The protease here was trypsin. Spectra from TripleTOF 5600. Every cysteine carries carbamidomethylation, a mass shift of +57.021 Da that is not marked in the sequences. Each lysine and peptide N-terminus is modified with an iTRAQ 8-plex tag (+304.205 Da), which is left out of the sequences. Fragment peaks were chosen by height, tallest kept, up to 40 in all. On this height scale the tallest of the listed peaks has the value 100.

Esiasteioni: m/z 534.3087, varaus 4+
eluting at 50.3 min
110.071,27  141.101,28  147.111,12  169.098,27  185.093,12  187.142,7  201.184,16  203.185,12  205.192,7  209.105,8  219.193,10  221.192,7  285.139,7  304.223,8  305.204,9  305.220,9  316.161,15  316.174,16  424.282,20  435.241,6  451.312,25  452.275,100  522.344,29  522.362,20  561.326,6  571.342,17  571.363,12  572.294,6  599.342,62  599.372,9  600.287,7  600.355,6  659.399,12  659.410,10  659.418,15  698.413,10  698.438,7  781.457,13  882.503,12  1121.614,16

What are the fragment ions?
110.071 [immonium H], 141.101 [int. PA-CO], 169.098 [int. PA], 316.161 [int. PAF], 424.282 [a1], 451.312 [y1], 452.275 [b1], 522.362 [y2], 561.326 [y7(2+)], 571.363 [a2], 599.342 [b2], 600.287 [int. PAFFH], 659.418 [y3], 698.413 [b3], 781.457 [b4-H2O], 882.503 [b5-H2O], 1121.614 [y7]

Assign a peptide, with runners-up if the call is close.
FFVTTLPAFFHAK
Estimated probability: 99%

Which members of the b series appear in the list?
b1, b2 and b3.